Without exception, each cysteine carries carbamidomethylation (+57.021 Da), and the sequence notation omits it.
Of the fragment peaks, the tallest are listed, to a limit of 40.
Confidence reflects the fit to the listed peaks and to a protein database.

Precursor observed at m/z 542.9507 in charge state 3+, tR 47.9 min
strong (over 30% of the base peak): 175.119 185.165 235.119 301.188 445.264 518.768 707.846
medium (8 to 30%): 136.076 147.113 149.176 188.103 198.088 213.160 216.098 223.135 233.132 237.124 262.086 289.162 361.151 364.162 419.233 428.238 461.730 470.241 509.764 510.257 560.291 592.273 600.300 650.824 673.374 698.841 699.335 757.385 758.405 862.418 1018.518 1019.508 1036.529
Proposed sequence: LVNTYPHELDGGRR
Match confidence: 99%
Modified residues: none
Theoretical neutral mass: 1625.8274 Da
Explained intensity: 84%
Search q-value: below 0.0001
From protein: ABC transporter, ATP-binding protein (oppF4, D5RBU9)
Protein's organism: Fusobacterium nucleatum
Order taken from the database: H7-E8, G11-R13
Ion assignments:
* 185.165 = a2
* 518.768 = y9++
* 445.264 = y4
* 707.846 = y12++
* 175.119 = y1
* 235.119 = PH internal
* 136.076 = imm Y
* 592.273 = PHELD internal
* 699.335 = y12-NH3++
* 213.160 = b2
* 560.291 = y5
* 216.098 = NT internal
* 600.300 = y10++
* 757.385 = y13++
* 509.764 = y9-H2O++
* 470.241 = y8++
* 510.257 = y9-NH3++
* 650.824 = y11++
* 364.162 = PHE internal
* 1019.508 = y9-NH3
* 698.841 = y12-H2O++
* 223.135 = y4++
* 198.088 = NT-H2O internal
* 1018.518 = y9-H2O
* 428.238 = y4-NH3
* 188.103 = NT-CO internal
* 461.730 = y8-NH3++
* 1036.529 = y9
* 673.374 = y6

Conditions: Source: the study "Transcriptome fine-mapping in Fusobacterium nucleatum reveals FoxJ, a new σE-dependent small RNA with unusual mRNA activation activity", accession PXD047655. Sample species: Fusobacterium nucleatum subsp. nucleatum ATCC 23726. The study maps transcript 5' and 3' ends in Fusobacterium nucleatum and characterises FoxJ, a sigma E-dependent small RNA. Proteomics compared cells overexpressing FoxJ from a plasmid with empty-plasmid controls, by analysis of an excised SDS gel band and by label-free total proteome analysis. Proteolysis was carried out with trypsin. Acquisition details: instrument Orbitrap Fusion, fragmentation HCD.